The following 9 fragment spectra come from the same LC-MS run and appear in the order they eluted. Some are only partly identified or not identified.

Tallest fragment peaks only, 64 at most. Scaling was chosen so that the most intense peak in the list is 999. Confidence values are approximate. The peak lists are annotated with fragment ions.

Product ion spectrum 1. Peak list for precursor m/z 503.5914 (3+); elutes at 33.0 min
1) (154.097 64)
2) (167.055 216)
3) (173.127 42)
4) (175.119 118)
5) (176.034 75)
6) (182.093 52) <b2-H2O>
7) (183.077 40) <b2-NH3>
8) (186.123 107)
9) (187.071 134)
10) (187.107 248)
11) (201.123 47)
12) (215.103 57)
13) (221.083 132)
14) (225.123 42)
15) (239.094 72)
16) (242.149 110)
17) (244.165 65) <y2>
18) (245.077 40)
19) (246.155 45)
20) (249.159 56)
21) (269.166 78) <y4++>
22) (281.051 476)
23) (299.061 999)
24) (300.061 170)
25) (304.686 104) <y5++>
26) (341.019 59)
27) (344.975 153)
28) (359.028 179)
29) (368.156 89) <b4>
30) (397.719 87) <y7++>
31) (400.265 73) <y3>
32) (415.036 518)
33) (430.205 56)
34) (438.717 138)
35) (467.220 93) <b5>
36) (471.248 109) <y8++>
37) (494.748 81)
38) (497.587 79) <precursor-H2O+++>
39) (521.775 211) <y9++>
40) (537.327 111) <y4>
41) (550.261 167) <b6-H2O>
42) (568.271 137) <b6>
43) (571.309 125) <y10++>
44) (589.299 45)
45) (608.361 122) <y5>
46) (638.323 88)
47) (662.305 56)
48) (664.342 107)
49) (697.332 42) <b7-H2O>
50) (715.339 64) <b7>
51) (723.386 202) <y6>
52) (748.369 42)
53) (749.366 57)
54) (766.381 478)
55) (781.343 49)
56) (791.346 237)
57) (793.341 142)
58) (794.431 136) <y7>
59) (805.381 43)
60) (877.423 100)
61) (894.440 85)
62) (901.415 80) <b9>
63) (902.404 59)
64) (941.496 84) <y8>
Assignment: QAGE[Dehydrated]VTFADAHRPK (confidence 80%)

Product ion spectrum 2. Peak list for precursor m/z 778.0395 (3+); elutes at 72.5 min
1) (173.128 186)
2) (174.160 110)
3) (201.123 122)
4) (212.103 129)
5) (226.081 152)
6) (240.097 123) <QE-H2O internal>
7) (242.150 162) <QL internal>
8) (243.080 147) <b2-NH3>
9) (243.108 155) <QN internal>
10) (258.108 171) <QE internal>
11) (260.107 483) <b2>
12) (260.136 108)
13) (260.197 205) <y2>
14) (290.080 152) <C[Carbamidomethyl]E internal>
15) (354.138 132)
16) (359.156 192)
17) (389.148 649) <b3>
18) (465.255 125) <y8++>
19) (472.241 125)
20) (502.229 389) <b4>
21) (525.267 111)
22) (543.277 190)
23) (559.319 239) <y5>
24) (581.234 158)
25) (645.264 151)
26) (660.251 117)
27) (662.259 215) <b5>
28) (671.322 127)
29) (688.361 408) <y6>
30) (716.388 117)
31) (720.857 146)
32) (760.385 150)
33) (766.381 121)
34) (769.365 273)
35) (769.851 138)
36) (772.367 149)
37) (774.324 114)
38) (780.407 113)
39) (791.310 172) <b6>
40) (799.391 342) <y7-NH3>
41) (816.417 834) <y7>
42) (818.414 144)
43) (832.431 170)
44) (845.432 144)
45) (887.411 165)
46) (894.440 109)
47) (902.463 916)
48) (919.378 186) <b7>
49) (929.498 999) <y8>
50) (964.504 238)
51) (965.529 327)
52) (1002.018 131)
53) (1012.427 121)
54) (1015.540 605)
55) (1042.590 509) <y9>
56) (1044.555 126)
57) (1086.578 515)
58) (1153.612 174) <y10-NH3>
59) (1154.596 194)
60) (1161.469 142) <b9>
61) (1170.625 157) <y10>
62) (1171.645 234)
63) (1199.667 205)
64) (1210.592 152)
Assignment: MQEIC[Carbamidomethyl]EQNQQLLQENNAIK isolated at M+1 (confidence 99%)

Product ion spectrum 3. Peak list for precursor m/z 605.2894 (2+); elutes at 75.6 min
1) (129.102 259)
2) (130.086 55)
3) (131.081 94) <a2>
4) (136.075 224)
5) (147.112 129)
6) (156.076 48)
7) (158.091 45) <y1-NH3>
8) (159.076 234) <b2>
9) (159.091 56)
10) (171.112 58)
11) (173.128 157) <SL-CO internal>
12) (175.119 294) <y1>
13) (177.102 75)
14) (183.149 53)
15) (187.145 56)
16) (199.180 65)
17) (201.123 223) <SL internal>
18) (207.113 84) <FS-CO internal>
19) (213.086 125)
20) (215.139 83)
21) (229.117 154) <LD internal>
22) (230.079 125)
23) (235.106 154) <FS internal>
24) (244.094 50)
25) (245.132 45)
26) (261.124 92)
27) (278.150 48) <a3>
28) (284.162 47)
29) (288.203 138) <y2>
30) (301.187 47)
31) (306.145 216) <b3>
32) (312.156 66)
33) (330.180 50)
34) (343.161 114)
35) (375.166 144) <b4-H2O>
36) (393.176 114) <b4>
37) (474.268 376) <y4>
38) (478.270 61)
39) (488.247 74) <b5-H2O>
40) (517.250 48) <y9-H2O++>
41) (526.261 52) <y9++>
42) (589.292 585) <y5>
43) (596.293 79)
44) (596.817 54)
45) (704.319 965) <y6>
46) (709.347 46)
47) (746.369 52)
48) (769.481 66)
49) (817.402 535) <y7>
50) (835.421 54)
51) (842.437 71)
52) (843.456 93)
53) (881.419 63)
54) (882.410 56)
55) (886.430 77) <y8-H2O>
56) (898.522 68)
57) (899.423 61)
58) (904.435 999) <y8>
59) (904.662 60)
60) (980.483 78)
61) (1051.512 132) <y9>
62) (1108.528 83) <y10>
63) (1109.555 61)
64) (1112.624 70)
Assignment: TGFSLDN[Deamidated]GELR (confidence 99%)

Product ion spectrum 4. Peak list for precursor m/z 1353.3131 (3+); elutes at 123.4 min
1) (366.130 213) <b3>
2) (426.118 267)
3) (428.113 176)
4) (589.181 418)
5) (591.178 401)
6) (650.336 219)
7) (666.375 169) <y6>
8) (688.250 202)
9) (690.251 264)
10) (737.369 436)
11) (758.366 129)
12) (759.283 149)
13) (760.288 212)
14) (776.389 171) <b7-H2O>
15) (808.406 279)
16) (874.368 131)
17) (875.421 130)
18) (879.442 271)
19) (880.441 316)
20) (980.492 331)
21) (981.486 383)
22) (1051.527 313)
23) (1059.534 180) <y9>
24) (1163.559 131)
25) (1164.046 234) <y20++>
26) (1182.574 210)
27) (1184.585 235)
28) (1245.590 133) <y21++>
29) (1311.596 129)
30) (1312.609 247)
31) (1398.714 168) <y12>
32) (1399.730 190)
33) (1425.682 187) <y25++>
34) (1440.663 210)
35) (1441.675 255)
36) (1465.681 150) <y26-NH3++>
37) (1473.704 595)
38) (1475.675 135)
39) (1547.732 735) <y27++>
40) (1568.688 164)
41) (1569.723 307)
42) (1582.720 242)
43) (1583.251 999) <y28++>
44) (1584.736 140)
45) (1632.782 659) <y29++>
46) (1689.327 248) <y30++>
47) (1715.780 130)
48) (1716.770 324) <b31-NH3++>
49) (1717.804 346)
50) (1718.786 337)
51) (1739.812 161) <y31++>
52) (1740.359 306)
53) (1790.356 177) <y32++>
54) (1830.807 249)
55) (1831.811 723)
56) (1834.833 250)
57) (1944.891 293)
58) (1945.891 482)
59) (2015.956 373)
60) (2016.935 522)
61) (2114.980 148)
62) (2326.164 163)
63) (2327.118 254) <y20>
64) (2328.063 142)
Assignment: YSDLTTLVAFPSSSVYPTKDEEN[Deamidated]NPLETEYGLSVYK (confidence 45%) / YSDLTTLVAFPSSSVYPTKDEENN[Deamidated]PLETEYGLSVYK (confidence 35%)
Localization is not certain.

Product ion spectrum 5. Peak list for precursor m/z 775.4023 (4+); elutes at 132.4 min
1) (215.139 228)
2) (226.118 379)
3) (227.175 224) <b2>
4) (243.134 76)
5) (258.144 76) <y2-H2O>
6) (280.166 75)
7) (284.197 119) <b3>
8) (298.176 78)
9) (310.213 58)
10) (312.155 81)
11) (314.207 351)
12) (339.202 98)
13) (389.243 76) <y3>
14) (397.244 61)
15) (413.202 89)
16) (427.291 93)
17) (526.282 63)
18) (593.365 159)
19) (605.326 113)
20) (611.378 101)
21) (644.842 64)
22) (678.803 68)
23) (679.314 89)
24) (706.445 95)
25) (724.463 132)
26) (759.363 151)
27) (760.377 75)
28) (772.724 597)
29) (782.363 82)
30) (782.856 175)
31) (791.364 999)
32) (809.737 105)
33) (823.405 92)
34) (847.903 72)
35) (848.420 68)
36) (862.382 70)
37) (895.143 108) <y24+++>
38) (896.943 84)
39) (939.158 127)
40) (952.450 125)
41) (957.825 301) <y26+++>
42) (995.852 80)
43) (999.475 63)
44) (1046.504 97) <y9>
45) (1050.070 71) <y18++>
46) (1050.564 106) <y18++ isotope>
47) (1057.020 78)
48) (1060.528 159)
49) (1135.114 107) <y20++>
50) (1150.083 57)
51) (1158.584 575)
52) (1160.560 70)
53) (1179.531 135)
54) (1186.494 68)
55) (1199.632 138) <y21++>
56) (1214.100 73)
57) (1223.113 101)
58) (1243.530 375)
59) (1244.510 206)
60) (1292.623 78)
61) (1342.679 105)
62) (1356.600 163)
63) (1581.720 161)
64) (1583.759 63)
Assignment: LLGMGDIEGLIDKVNELKLDDNEALIEK isolated at M+1 (confidence 25%) / LLGMGDIEGLIDKVN[Deamidated]ELKLDDNEALIEK (confidence 5%)

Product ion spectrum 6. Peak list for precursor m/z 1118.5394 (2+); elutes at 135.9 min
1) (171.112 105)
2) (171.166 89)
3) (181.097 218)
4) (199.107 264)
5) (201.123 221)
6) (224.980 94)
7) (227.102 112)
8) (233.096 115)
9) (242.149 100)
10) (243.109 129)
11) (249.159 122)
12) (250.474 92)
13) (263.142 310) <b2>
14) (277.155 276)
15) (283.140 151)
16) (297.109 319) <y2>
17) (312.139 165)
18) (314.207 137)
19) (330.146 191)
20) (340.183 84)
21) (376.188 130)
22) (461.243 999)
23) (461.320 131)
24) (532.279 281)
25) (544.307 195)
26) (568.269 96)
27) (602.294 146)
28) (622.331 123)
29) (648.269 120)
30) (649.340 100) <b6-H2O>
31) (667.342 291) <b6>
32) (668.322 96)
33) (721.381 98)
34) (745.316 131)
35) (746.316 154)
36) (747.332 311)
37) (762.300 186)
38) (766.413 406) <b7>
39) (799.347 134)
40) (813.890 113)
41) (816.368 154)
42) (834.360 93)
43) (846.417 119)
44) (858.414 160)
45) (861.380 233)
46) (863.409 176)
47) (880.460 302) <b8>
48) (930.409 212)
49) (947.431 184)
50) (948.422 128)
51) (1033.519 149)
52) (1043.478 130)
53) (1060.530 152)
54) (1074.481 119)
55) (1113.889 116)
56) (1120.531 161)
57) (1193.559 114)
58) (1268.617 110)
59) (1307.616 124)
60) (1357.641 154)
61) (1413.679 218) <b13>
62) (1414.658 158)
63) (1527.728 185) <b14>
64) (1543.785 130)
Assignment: VYGSFLVNPESGYNVSLLYD (confidence 85%)

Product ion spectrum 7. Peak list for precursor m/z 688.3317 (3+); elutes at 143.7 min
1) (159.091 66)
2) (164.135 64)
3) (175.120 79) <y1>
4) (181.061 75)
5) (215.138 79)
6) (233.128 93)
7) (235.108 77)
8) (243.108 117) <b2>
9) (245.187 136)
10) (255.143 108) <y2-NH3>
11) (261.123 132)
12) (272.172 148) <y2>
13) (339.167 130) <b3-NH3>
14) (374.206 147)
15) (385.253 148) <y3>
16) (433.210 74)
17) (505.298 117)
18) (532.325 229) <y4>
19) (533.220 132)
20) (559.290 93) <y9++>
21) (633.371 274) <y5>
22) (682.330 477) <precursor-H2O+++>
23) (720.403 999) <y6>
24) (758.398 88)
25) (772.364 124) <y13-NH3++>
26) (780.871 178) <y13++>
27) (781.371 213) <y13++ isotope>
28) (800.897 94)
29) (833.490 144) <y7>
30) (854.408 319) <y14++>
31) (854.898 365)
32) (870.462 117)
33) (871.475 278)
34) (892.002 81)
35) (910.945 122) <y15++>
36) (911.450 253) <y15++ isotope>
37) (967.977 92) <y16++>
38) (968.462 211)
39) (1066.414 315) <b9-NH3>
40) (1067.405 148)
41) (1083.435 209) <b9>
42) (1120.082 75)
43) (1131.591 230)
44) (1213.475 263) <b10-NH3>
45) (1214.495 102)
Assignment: QNLFQEADDFLSTFLPR plus a sodium ion in place of a proton (+21.982 Da), site not determined (confidence 90%)

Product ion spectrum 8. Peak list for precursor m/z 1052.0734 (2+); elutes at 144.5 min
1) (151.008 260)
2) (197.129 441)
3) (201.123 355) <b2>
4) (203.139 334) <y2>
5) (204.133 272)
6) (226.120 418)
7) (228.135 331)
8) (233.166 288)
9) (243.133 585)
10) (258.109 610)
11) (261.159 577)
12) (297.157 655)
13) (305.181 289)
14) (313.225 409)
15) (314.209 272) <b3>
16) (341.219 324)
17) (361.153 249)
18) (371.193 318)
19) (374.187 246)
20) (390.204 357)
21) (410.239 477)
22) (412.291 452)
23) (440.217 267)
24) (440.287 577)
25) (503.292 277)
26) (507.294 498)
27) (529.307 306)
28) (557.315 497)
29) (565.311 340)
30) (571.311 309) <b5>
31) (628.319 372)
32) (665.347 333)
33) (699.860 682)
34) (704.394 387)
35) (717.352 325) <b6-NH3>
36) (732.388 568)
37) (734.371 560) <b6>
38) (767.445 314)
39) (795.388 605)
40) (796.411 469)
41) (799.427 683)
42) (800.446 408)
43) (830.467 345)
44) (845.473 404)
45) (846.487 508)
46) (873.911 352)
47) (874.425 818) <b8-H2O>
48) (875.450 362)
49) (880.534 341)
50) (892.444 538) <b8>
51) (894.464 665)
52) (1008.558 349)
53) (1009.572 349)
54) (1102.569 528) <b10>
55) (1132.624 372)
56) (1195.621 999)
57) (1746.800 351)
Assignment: SLIEQYSAPLPQAIFLELA (confidence 90%)

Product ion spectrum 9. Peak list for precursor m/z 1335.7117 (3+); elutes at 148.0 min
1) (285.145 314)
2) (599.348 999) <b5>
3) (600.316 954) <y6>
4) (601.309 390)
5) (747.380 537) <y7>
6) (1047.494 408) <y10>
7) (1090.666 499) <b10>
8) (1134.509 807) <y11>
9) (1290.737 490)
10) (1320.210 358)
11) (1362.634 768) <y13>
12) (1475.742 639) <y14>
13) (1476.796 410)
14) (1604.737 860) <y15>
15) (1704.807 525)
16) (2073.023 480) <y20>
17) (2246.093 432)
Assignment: LRSEIPPALISLGEGLITAGAQLVELDLSDNAFGPDGVR isolated at M+1 (confidence 85%)

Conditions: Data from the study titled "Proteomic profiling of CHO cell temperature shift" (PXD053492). Origin (species): Cricetulus griseus. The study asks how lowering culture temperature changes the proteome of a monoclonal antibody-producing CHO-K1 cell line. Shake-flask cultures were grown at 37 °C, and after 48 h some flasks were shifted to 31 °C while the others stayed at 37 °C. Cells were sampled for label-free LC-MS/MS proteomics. Sample details: strain: CHO-K1 (monoclonal antibody producing); material: cells; medium: SFM-II; treatment: 37 °C (no shift). Digested with trypsin. MS instrument: Orbitrap Eclipse | fragmentation: HCD.